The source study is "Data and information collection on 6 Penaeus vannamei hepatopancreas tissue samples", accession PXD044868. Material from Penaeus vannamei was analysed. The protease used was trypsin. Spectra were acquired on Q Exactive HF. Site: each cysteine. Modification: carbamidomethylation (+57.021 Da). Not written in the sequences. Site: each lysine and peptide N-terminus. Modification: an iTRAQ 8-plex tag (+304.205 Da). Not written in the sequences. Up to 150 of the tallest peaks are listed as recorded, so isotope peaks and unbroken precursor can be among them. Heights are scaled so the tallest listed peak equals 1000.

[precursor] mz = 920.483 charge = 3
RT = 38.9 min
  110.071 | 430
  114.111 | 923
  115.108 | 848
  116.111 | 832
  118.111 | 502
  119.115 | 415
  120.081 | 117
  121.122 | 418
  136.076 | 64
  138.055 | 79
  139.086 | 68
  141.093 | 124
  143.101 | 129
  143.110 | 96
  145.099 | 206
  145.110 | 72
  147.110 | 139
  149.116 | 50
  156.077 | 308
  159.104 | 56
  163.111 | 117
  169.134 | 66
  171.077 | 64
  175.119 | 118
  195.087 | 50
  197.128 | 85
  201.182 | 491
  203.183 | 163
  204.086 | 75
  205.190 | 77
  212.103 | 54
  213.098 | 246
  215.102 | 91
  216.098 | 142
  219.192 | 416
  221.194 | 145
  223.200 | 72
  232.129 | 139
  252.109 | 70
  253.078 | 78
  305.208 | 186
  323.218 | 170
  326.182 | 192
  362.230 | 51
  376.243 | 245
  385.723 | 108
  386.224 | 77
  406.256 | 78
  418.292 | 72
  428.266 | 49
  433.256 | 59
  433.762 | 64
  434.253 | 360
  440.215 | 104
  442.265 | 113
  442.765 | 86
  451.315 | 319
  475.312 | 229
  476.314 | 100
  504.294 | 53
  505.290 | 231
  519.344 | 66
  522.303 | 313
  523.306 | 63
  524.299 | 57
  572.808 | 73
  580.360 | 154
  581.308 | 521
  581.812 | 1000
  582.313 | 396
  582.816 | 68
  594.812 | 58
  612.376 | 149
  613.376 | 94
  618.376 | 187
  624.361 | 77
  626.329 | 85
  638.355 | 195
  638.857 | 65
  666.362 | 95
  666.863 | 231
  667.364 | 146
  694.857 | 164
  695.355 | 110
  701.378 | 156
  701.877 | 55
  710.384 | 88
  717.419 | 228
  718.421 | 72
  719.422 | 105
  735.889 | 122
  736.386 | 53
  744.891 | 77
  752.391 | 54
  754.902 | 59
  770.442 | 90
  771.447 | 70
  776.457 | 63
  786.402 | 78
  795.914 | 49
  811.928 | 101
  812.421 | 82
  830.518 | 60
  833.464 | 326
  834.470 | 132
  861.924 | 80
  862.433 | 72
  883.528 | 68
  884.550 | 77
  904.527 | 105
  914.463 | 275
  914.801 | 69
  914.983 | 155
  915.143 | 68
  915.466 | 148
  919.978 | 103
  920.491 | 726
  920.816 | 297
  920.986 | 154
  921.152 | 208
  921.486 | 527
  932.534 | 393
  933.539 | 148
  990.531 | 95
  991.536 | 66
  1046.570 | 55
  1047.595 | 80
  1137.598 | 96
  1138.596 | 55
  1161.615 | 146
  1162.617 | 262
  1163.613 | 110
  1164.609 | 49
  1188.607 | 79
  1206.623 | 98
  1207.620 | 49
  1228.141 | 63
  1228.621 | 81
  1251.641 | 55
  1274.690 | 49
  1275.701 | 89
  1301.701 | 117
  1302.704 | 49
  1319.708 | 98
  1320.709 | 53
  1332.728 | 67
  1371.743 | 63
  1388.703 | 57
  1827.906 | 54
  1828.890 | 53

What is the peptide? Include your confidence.
EALTNVPGGIDHNFCIHEK
Conf.: 0.99
Runners-up: none

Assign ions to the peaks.
451.315 y1 +K | 580.360 y2 +E | 717.419 y3 +H | 990.531 y5 +CI | 1137.598 y6 +F | 1251.641 y7 +N | 626.329 y7²⁺ | 1388.703 y8 +H | 694.857 y8²⁺ | 1827.906 y13 | 914.463 y13²⁺ | 752.391 y17³⁺ | 434.253 b1 +E | 505.290 b2 +A | 618.376 b3 +L | 719.422 b4 +T | 833.464 b5 +N | 932.534 b6 +V | 1371.743 b11 | 754.902 b12²⁺ +H | 811.928 b13²⁺ +N | 406.256 a1 | 212.103 int PGG | 440.215 int PGGID | 110.071 imm. H | 114.111 tag reporter | 115.108 tag reporter | 116.111 tag reporter | 118.111 tag reporter | 119.115 tag reporter | 121.122 tag reporter | 695.355 y8²⁺+i | 718.421 y3+i | 834.470 b5+i | 933.539 b6+i | 991.536 y5+i | 1138.596 y6+i